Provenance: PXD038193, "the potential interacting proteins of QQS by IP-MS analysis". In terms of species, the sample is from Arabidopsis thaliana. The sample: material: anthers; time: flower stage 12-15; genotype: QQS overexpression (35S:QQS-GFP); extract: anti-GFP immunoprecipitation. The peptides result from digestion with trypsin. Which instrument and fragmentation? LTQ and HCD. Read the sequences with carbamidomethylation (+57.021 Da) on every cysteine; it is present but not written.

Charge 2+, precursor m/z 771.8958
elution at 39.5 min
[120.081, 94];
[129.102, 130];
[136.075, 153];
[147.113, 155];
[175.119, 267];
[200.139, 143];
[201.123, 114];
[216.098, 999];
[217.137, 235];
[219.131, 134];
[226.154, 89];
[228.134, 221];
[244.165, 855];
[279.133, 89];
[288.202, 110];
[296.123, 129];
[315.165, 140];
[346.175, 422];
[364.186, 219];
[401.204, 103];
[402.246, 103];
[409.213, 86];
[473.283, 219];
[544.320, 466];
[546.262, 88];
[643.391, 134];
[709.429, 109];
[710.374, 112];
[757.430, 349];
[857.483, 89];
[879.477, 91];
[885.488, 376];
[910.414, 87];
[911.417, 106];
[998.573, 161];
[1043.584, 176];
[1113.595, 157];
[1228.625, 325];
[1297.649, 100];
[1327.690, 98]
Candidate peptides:
#1 TNVDDLQNVAANLR, 99%
Molecular formula: C63H107N21O24; Mass error: -1.8 ppm; Intensity explained: 52%; Bond coverage: 12 of 13; Order not fixed by the main ion series: T1-N2
Matched peaks:
y1	175.119
int(NL-28)	200.139
b2	216.098
int(NL)	228.134
y2	288.202
b3	315.165
y3	402.246
y4	473.283
y5	544.320
y6	643.391
y7	757.430
y8	885.488
y9	998.573
y10	1113.595
y11	1228.625
y12	1327.690